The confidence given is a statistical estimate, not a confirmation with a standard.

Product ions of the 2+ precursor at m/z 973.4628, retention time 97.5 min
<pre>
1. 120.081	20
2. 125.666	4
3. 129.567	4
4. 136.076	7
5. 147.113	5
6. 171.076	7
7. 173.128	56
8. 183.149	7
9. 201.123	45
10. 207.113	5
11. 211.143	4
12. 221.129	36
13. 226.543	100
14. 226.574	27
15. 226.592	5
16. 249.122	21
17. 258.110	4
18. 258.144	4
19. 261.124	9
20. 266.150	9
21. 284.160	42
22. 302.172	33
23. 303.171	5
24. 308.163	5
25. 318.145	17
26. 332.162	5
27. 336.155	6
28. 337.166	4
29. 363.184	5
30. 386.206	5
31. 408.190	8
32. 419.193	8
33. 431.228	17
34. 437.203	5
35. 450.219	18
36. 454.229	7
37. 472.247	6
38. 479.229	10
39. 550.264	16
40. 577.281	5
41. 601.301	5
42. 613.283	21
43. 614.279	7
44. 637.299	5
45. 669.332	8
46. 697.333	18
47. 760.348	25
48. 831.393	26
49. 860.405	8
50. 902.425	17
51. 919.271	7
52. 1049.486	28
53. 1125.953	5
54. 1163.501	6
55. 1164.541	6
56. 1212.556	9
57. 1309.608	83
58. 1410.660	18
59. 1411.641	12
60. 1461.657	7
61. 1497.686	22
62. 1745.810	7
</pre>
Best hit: SITFSTPYFAAFYSTDK
Estimated probability: 0.99
Not ruled out: none found
PTMs: none | Elemental formula: C93H128N18O28 | Calculated monoisotopic mass: 1944.9145 Da | Share of listed intensity explained: 68% | Cleavages seen: 14 of 16 | Source protein: Uncharacterized protein (CBS1_07155, A0AAE5XCQ6) | Location: 90-106 | Organism: Fervidobacterium changbaicum | Stretches of unproven order: S1-I2, T15-D16
Fragment matches:
120.081,imm. F
136.076,imm. Y
147.113,y1
173.128,a2
201.123,b2
221.129,internal-TF-CO
249.122,internal-TF
261.124,internal-PY
284.160,b3-H2O
302.172,b3
318.145,internal-TFS-H2O
336.155,internal-TFS
363.184,y3
408.190,internal-PYF
431.228,b4-H2O
437.203,internal-TFST
450.219,y4
479.229,internal-PYFA
550.264,internal-PYFAA
613.283,y5
697.333,internal-PYFAAF
760.348,y6
831.393,y7
902.425,y8
1049.486,y9
1212.556,y10
1309.608,y11
1410.660,y12
1497.686,y13
1745.810,y15

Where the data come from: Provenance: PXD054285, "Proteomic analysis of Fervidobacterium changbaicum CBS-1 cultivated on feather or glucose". Species sampled: Fervidobacterium changbaicum. Sample details: strain: CBS-1; genome: CP026721. Digestion was done with trypsin. The instrument in this experiment was Orbitrap Exploris 480.